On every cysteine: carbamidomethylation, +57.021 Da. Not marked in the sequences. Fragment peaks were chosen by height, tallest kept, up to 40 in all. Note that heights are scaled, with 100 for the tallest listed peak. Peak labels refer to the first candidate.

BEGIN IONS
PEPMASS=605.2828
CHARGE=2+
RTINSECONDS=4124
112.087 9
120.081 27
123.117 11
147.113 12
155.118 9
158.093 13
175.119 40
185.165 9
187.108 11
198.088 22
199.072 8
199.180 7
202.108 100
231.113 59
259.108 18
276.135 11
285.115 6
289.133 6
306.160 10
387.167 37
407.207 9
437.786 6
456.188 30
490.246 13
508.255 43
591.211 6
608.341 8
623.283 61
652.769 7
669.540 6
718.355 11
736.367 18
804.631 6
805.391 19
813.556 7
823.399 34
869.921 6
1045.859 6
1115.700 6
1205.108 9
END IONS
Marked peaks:
112.087  R-NH3 immonium
120.081  F immonium
158.093  y1-NH3
175.119  y1
231.113  a2
259.108  b2
276.135  int FQ
289.133  y2-NH3
306.160  y2
387.167  b3
407.207  y3
456.188  b4-H2O
490.246  y4-H2O
508.255  y4
623.283  y5
718.355  y6-H2O
736.367  y6
805.391  y7-H2O
823.399  y7
Best candidate: (pyro)-QFQSLDTTMR
Assignment confidence: high
Could also be: none in contention
Mods: cyclisation to pyroglutamate on the N-terminus; Formula: C51H80N14O18S; Theoretical neutral mass: 1208.5496 Da; Mass error: +1.2 ppm; Intensity explained: 64%; Bond coverage: 8 of 9; From protein: Formimidoyltransferase-cyclodeaminase (FTCD, O95954); Protein positions: 383-392; Protein's organism: Homo sapiens

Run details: The sample comes from Homo sapiens. The sample: clinical group: histologically normal; time: adult; material: liver; extract: basic reversed-phase peptide fractionation; method: basic reversed-phase fractionation, LTQ Orbitrap Elite; fraction: 10. The proteins underwent trypsin digestion. These are HCD spectra.